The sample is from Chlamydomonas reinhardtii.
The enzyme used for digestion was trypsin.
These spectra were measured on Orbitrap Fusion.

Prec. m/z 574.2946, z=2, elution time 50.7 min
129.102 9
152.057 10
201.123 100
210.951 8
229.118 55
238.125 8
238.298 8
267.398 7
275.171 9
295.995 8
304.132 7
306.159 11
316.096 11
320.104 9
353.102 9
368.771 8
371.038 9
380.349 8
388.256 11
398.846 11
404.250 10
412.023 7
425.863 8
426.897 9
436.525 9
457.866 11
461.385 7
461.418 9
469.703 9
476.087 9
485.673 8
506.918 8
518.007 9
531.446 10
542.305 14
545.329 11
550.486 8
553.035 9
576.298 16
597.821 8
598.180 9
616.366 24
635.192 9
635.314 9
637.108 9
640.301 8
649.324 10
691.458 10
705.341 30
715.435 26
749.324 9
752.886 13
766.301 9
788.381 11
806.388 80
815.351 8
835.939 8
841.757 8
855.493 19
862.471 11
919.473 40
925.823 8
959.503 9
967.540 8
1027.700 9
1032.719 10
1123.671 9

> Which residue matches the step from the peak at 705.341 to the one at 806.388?
The match is threonine (T): gap 101.047, residue mass 101.048.

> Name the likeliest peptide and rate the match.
{"DIITEGDGTVK": "99%"}

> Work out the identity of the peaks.
129.102: y1-18, 201.123: a2, 229.118: b2, 404.250: y4, 576.298: y6, 705.341: y7, 788.381: y8-18, 806.388: y8, 919.473: y9

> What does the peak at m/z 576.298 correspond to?
That's y6 at m/z 576.298, in other words the last 6 residues (GDGTVK), charge 1+.

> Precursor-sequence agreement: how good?
m/z (calc) = 574.2957; error = -1.9 ppm.

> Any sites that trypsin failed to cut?
Zero.